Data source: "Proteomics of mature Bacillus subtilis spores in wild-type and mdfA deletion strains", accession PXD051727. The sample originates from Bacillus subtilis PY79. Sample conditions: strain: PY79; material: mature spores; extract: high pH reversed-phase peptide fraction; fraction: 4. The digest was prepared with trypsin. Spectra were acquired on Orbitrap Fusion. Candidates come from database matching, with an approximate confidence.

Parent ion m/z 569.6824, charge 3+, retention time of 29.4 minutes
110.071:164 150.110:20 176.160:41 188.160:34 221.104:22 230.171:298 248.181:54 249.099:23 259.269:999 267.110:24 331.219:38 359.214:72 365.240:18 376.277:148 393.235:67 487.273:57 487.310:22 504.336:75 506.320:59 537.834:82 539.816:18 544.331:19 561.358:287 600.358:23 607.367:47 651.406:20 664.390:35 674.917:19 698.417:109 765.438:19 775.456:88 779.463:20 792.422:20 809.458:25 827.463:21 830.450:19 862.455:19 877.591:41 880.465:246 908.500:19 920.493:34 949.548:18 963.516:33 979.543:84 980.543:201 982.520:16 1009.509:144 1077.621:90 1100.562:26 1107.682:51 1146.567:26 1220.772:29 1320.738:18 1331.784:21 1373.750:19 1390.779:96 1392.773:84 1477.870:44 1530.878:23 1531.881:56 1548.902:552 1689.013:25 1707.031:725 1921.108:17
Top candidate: [TMT6plex]-EQLTESGK[TMT6plex]K[TMT6plex] (confidence 90%)
Modifications: a TMT 6/10/11-plex tag on the N-terminus, a TMT 6/10/11-plex tag on K8 and a TMT 6/10/11-plex tag on K9
Molecular formula: C66[13C]12H134N15[15N]3O23
Monoisotopic mass: 1706.0183 Da
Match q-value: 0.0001
Protein: RNA polymerase sigma factor SigA (sigA, P06224)
Residues: 18-26
Species: Bacillus subtilis
Measured neutral mass: 1706.025 Da
Order taken from the database: T4-E5, S6-K8
Peak labels: y1 = 376.28, y4 = 877.59, y6 = 1107.68, y7 = 1220.77, y8++ = 674.92, b1 = 359.21, b2 = 487.27, b3 = 600.36, b5 = 830.45, a1 = 331.22, prec = 1707.03, intact tag = 230.17